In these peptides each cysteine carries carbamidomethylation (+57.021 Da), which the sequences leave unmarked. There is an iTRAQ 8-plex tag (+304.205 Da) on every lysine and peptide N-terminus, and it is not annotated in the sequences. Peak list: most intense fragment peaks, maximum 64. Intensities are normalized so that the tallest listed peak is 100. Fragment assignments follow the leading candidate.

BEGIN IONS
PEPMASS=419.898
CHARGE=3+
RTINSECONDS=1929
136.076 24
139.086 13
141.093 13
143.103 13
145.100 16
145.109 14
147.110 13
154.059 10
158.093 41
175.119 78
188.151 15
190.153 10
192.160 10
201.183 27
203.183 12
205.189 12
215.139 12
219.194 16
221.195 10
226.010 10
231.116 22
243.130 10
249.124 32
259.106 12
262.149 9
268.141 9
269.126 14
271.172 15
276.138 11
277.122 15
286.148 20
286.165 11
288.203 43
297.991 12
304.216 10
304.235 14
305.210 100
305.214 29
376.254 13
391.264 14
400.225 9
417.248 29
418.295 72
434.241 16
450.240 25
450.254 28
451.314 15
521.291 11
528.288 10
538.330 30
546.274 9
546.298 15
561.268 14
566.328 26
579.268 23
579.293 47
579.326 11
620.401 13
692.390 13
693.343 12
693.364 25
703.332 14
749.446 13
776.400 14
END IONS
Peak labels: 158.09: y1-NH3, 175.12: y1, 271.17: y2-NH3, 288.20: y2, 305.21: cleaved tag, 400.23: y3-NH3, 417.25: y3, 418.30: b1, 528.29: y4-H2O, 546.30: y4, 693.36: y5, 776.40: y6-CH4SO
ID: LM(ox)FEELR
Confidence in the match: near certain
PTMs: oxidation on M2; Theoretical neutral mass: 1256.6742 Da; Explained intensity: 30%; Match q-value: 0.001; Protein's organism: Felis catus; Residues whose order the peaks leave open: none

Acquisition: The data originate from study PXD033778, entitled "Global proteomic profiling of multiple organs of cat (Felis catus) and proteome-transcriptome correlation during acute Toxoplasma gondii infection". organism=Felis catus. Conditions of this sample: time: 7 days post-infection. Proteolysis was carried out with trypsin. MS/MS acquired on TripleTOF 5600.